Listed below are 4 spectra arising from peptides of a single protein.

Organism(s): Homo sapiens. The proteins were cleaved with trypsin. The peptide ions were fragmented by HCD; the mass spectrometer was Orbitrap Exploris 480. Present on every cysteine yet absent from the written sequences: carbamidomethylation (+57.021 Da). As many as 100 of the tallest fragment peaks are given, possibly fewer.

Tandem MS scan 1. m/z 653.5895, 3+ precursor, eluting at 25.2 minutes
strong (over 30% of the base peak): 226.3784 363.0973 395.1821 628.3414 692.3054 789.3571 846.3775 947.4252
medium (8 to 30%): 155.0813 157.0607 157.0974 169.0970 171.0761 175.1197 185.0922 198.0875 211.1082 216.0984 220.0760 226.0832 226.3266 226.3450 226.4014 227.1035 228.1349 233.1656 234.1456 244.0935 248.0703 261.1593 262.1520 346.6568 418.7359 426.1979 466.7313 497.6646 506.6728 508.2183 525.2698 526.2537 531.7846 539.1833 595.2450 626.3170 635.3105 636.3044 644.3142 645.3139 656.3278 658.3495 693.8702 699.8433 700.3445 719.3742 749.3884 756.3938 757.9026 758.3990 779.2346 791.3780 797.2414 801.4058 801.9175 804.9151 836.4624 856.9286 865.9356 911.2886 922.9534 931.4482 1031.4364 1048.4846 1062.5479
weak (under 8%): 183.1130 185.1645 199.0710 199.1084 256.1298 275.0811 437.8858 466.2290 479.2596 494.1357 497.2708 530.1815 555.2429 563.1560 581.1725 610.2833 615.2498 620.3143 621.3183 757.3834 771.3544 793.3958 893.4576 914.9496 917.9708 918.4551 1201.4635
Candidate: CSDMSSENTTGPPSSMDR (confident)
Assigned peaks:
y8: 846.3775
y7: 789.3571
y6: 692.3054
y7++: 395.1821
y9: 947.4252
b3: 363.0973
y1: 175.1197
y10-NH3: 1031.4364
b2: 248.0703
a2: 220.0760
y5: 595.2450
y6++: 346.6568
b7-H2O: 779.2346
b7: 797.2414
y4: 508.2183
b8: 911.2886
y10: 1048.4846
b4: 494.1357
internal TGP: 256.1298
b5: 581.1725
y7-H2O: 771.3544
b5-H2O: 563.1560

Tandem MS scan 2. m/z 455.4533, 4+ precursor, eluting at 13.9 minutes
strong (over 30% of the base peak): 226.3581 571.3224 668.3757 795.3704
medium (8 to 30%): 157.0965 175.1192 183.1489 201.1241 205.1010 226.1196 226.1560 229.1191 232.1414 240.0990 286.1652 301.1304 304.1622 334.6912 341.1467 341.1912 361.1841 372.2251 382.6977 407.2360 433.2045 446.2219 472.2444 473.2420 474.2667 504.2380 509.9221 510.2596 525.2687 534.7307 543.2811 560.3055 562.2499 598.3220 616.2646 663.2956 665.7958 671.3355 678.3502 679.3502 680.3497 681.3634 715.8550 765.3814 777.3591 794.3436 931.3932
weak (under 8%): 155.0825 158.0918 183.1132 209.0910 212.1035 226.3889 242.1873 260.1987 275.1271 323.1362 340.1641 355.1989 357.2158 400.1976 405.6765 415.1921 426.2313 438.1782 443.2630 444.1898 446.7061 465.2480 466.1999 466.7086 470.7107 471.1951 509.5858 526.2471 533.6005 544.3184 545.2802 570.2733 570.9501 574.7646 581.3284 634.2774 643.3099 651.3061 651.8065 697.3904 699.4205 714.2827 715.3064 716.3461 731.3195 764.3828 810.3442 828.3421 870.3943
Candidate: QQTMVYHHMTEEER (confident)
Assigned peaks:
y7: 931.3932
y1: 175.1192
y6: 794.3436
y8++: 534.7307
y9++: 616.2646
y10++: 665.7958
y2: 304.1622
y5: 663.2956
y3: 433.2045
y4: 562.2499
b2-NH3: 240.0990
b3-NH3: 341.1467
y7++: 466.1999
y1-NH3: 158.0918
b5-H2O: 570.2733
y3-H2O: 415.1921
b3-H2O: 340.1641
b7-H2O: 870.3943
internal VYH: 400.1976
y11++: 731.3195

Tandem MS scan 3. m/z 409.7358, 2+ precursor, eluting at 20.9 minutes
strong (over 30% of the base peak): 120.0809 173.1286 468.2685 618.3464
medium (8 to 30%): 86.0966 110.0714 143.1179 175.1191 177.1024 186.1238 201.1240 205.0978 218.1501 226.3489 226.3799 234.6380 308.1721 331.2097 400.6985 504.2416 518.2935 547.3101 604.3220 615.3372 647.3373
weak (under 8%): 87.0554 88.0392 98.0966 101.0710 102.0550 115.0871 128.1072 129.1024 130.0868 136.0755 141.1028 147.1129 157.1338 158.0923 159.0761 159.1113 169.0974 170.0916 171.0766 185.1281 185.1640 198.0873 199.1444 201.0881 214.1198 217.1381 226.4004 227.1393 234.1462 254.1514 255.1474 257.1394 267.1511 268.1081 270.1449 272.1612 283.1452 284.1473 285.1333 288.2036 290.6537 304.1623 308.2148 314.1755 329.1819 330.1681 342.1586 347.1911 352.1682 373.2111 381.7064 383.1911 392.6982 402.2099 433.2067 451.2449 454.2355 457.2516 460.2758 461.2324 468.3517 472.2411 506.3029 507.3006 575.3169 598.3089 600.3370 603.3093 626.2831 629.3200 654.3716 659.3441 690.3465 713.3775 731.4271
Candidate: SLASIEAK (confident)
Assigned peaks:
a2: 173.1286
y6: 618.3464
Imm-L/I: 86.0966
b2: 201.1240
y5: 547.3101
y2: 218.1501
b3: 272.1612
y1-H2O: 129.1024
y3: 347.1911
y1: 147.1129
y4: 460.2758
y3-H2O: 329.1819
b3-H2O: 254.1514
y6-H2O: 600.3370
y3-NH3: 330.1681
y1-NH3: 130.0868
Imm-E: 102.0550
y7: 731.4271

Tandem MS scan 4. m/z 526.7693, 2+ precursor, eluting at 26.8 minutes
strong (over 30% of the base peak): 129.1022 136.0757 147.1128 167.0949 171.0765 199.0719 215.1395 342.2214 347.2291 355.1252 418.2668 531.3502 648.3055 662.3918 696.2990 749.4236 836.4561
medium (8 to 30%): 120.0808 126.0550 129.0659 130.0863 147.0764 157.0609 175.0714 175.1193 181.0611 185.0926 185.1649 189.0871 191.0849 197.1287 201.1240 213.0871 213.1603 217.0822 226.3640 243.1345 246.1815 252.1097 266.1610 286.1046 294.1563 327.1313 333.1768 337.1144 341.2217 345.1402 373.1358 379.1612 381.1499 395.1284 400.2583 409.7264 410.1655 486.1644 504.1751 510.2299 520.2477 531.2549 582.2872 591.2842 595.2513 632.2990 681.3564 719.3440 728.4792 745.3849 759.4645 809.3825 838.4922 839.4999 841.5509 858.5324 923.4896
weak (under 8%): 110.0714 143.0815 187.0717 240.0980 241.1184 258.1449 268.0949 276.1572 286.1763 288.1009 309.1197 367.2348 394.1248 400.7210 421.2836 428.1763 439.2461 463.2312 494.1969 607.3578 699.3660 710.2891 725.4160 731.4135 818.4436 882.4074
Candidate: ESSSMLATVK (confident)
Assigned peaks:
y5: 531.3502
y6: 662.3918
y1: 147.1128
y4: 418.2668
y7: 749.4236
y8: 836.4561
y1-H2O: 129.1022
y3: 347.2291
b2-H2O: 199.0719
y1-NH3: 130.0863
b4-H2O: 373.1358
a2: 189.0871
y2: 246.1815
y9: 923.4896
b2: 217.0822
y4-H2O: 400.2583
b3-H2O: 286.1046
b5-H2O: 504.1751
y8-H2O++: 409.7264
y7-H2O: 731.4135
internal LAT: 286.1763
y8-H2O: 818.4436

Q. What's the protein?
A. Protein ITPRID2 (ITPRID2, P28290).

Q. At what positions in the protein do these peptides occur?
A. ESSSMLATVK (351-360), SLASIEAK (665-672), CSDMSSENTTGPPSSMDR (673-690), QQTMVYHHMTEEER (985-998).

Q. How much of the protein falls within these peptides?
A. That is 50 of 1259 residues, so 4%.